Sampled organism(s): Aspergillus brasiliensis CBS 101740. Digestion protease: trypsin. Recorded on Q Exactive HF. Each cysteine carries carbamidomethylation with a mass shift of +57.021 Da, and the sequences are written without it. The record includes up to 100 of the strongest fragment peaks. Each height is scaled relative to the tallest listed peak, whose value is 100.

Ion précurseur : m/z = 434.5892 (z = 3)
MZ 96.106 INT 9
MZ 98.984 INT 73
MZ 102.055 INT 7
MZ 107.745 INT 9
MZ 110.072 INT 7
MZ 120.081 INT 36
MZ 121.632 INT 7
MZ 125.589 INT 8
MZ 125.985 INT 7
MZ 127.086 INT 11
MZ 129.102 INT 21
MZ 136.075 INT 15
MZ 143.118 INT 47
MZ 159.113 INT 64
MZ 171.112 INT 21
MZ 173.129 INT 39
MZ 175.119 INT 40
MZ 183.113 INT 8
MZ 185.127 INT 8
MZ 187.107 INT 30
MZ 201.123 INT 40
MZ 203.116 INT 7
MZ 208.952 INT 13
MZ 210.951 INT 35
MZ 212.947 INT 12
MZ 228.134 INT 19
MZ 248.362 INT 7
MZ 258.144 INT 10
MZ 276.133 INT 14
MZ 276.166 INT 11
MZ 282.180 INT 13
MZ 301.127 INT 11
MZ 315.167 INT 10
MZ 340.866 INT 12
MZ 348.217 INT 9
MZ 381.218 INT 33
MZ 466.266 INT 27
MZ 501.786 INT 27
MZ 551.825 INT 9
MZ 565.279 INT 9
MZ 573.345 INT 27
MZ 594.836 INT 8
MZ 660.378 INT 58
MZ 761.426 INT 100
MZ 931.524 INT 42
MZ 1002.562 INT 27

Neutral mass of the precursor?
1300.746 Da, where the mass equals 3 times (m/z − 1.00728).

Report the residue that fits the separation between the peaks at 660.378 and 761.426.
The observed gap, 101.048, agrees with the residue mass of threonine (T), 101.048.

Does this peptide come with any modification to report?
None.

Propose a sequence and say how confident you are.
ISVAGITSGNVKR (99%)

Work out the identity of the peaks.
int(VA-28) 143.12
int(SV-28) 159.11
int(VA) 171.11
a2 173.13
y1 175.12
b2-18 183.11
int(SV) 187.11
b2 201.12
int(VAG) 228.13
int(SVA) 258.14
b3-18 282.18
int(SVAG) 315.17
y7(2+) 381.22
y9(2+) 466.27
y10(2+) 501.79
y5 573.35
y12(2+) 594.84
y6 660.38
y7 761.43
y9 931.52
y10 1002.56

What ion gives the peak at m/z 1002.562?
m/z 1002.562: y10, the last 10 residues (AGITSGNVKR), charge 1+.

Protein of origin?
Aspartate aminotransferase (ASPBRDRAFT_75586, A0A1L9UGV4), residues 407 to 419.